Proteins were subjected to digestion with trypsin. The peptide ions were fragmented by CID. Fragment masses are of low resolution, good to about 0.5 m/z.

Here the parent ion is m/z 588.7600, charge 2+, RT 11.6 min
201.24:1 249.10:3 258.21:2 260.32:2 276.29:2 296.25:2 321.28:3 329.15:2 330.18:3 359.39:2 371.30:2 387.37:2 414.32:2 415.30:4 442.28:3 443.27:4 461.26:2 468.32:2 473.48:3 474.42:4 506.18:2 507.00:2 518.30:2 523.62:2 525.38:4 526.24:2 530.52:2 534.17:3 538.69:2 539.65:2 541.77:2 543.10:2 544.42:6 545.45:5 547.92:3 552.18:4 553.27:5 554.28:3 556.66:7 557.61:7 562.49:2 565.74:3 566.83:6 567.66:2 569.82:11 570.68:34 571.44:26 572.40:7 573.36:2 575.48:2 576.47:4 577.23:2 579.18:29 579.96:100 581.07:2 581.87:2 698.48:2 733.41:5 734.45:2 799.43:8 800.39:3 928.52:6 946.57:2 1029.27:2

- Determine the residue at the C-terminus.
  K, lysine.

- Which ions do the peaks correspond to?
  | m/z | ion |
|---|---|
| 249.10 | b2 |
| 321.28 | y3 |
| 461.26 | b4-H2O |
| 579.96 | parent-H2O++ |
| 698.48 | y6 |
| 799.43 | y7 |
| 800.39 | y7 isotope |
| 928.52 | y8 |

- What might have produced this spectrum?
  M(ox)TETETFSSK [very strong, 99%]

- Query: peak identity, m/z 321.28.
  The signal at m/z 321.28 is annotated y3: the last 3 residues (SSK), charge 1+.